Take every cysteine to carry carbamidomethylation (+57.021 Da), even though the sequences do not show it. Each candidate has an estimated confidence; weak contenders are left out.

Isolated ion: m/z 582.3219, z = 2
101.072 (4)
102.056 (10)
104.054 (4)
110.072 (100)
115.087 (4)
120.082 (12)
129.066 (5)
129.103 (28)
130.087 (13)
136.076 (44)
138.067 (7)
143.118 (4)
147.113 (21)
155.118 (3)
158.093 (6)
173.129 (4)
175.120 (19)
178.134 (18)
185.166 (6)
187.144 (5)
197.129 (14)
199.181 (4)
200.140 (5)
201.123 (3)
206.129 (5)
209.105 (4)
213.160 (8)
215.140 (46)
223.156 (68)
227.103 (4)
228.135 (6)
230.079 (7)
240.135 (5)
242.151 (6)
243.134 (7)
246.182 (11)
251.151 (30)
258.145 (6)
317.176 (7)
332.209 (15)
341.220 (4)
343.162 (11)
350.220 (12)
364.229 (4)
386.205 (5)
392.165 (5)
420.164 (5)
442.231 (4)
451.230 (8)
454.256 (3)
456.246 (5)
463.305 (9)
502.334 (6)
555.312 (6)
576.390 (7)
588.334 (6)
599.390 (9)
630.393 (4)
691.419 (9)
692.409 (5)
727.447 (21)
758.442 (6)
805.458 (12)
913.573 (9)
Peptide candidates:
#1 EIYGLAIEQK | 0.90
Formula: C53H86N12O17
Theoretical neutral mass: 1162.6234 Da
Explained intensity: 27%
Bonds covered: 4 of 9
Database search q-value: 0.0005
Protein: Chromosome partition protein Smc (smc, A0A0B7GWL8)
Position in protein: 289-298
Order not shown by the fragments: E1-I2, G4-L5, A6-Q9
Fragment matches: 101.072: imm. Q, 102.056: a1, 129.103: y1-H2O, 130.087: y1-NH3, 136.076: imm. Y, 147.113: y1, 215.140: a2, 242.151: int. GLA, 243.134: b2, 258.145: y2-NH3, 386.205: y3-H2O, 442.231: int. AIEQ, 588.334: y5, 758.442: y7
Likely interfering peptide: HIVLIDNIVK, charge 2, m/z 582.36; its peaks: 246.182: y2, 251.151: b2, 350.220: b3, 463.305: b4, 576.390: b5, 805.458: b7, 913.573: y8

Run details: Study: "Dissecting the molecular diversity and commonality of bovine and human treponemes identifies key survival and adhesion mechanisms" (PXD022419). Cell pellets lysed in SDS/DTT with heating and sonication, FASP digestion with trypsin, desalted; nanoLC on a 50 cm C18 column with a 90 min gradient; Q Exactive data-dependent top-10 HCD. The sample: material: cell pellet. Enzyme used for proteolysis: trypsin. The measurements were made on Q Exactive.